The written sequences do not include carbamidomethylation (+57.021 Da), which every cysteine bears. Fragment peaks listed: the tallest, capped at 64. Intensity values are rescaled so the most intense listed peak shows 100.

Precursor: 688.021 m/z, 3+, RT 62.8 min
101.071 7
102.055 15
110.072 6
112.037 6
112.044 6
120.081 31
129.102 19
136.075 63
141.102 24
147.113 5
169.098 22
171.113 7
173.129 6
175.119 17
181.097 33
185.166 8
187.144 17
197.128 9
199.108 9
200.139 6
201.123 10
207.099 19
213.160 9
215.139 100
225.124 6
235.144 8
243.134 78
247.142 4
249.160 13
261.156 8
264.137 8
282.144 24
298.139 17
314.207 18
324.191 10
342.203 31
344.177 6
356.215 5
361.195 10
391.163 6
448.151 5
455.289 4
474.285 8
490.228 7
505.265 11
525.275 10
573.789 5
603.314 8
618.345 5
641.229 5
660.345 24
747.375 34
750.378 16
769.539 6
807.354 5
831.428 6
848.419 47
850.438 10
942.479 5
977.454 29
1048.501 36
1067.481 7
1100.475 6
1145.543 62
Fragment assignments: {"y1": 175.119, "y2": 361.195, "y3": 474.285, "y4": 603.314, "y5": 660.345, "y6": 747.375, "y7": 848.419, "y8": 977.454, "y9": 1048.501, "y10": 1145.543, "b2": 243.134, "b3": 342.203, "b4": 505.265, "b5": 618.345, "y2-NH3": 344.177, "b2-H2O": 225.124, "b3-H2O": 324.191, "a1": 102.055, "a2": 215.139, "a3": 314.207, "internal-PA-CO": 141.102, "internal-PA": 169.098, "internal-PT-CO": 171.113, "internal-PT-H2O": 181.097, "internal-LV-CO": 185.166, "internal-PT": 199.108, "internal-LV": 213.160, "internal-PAE": 298.139, "imm Y": 136.075}
Top candidate: ELVYIPTTPAETSGELWR (prob. 0.99)
PTMs: none
Molecular formula: C94H144N22O30
Monoisotopic mass: 2061.0419 Da
Matched intensity: 70%
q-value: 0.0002
Observed mass: 2061.041 Da

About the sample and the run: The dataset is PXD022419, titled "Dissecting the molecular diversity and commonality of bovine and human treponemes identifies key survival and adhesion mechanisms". Sample conditions: organism: Treponema pedis; material: cell pellet. Protease for the digest: trypsin. The experiment used Q Exactive as its mass spectrometer.